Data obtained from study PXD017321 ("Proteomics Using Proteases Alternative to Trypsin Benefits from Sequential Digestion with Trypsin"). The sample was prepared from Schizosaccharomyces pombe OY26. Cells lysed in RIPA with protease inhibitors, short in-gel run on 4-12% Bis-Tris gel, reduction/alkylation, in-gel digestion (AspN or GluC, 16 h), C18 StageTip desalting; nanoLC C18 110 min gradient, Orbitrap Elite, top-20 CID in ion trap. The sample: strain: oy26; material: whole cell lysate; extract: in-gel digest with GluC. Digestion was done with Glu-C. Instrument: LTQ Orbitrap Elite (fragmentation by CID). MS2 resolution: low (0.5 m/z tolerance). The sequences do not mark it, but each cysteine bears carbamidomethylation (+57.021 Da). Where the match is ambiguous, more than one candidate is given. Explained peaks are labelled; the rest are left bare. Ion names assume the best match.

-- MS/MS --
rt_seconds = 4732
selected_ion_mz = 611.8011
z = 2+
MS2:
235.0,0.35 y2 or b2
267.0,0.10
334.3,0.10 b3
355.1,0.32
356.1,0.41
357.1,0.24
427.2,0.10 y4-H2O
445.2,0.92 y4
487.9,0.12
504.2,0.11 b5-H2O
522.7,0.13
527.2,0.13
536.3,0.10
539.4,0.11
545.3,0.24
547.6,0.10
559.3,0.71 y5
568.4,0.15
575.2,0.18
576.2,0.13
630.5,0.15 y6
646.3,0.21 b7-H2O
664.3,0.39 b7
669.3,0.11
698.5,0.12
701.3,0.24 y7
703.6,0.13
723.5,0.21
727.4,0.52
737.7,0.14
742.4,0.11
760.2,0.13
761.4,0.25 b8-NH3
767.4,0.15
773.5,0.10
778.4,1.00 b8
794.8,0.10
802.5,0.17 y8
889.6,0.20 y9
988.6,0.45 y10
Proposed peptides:
  AYVSTAANPITD, probability 99%
Calculated monoisotopic mass: 1221.5877 Da
Precursor mass error: -0.1 ppm
Matched intensity: 56%
Bonds covered: 7 of 11
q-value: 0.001
Source protein: Alcohol dehydrogenase 4 (adh4, Q09669)
Position in protein: 245-256
Order not fixed by the main ion series: A1-Y2, P9-D12